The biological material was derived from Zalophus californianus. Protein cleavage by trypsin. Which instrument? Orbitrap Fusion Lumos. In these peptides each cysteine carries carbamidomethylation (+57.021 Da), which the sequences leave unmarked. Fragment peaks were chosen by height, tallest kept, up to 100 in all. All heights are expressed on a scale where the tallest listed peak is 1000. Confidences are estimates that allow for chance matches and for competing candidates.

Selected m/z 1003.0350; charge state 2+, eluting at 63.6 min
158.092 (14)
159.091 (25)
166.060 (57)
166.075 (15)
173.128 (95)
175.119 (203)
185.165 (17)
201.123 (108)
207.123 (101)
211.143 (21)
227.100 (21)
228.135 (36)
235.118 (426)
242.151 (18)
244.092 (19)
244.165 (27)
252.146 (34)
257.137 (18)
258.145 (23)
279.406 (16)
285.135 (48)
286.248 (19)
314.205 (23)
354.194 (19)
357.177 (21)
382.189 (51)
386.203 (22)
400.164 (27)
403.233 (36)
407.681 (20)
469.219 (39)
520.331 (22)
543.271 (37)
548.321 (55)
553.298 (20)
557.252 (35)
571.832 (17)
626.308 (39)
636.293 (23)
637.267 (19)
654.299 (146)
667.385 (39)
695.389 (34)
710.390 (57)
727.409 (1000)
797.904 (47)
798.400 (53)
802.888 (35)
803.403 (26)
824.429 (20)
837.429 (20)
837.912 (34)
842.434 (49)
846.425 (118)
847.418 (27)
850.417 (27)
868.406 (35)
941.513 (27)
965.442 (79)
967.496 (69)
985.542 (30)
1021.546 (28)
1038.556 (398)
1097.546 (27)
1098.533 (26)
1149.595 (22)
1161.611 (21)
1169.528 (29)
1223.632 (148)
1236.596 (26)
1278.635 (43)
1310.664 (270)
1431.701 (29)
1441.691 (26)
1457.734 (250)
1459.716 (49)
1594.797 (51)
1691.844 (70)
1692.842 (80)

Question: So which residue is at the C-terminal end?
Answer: Arginine (R).

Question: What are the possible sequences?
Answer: SLLPHFSGQPVDPVQLDR (99%)

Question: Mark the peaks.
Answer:
ion	m/z
y6	727.409
internal PH	235.118
y9	1038.556
y12	1310.664
y13	1457.734
y1	175.119
y11	1223.632
internal PHFSGQ	654.299
y15^2	846.425
b2	201.123
internal PH-CO	207.123
a2	173.128
y15 M+1	1692.842
y15	1691.844
b9	967.496
y6-NH3	710.390
b5	548.321
y14^2 M+1	798.400
internal PHF	382.189
y14	1594.797
y7	842.434
internal HF	285.135
y14^2	797.904
b12	1278.635
internal PHFS	469.219
y3	403.233
internal VQ	228.135
b6	695.389
y15-NH3^2	837.912
y8	941.513
b3	314.205
y3-NH3	386.203
y10-NH3	1149.595
internal QLD	357.177
internal LP	211.143
y15-H2O^2	837.429
internal PVQLD	553.298
y7-H2O	824.429
internal QL	242.151
internal HF-CO	257.137
y1-NH3	158.092

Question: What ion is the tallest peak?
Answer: The peak at m/z 727.409 is the ion y6, which here means the last 6 residues (PVQLDR), charge 1+.